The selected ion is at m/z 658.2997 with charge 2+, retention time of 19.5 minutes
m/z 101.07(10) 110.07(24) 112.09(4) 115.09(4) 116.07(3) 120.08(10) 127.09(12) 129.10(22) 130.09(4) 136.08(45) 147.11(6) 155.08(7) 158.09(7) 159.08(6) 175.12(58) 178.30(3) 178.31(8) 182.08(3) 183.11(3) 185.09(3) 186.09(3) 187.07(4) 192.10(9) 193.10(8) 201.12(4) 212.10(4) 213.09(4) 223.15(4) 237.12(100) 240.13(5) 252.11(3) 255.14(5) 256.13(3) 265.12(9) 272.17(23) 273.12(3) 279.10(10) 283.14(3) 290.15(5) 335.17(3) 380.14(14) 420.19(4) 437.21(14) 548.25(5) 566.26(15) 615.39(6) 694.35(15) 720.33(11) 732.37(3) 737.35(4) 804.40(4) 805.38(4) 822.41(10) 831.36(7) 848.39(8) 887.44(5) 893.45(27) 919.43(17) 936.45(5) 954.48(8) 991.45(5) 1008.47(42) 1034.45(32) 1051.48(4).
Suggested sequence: TYDAQK(carb)EFDR - speculative / (carb)-TYDAQKEFDR - speculative
Neutral mass: 1314.585 Da
Fragment annotation (first sequence): Q immonium (101.07), R-NH3 immonium (112.09), F immonium (120.08), Y immonium (136.08), y1-NH3+ (158.09), internal-DA-CO (159.08), y1+ (175.12), internal-DA (187.07), a2+ (237.12), b2+ (265.12), y2-NH3+ (273.12), internal-YD (279.10), y2+ (290.15), b3+ (380.14), y3-NH3+ (420.19), y3+ (437.21), y4-H2O+ (548.25), y4+ (566.26), y5-NH3+ (720.33), y5+ (737.35), y6-NH3+ (848.39), y7-NH3+ (919.43), y7+ (936.45), y8-NH3+ (1034.45), y8+ (1051.48)

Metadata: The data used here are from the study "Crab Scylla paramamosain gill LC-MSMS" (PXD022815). Derived from Scylla paramamosain. Label-free proteomics of mud crab gills to study responses to low (5 ppt) and high (33 ppt) salinity compared with 25 ppt control, after 6 hours and 10 days of exposure. Three individuals per group were sampled. The sample was digested using trypsin. Fragmentation: HCD; instrument: Orbitrap Fusion Lumos.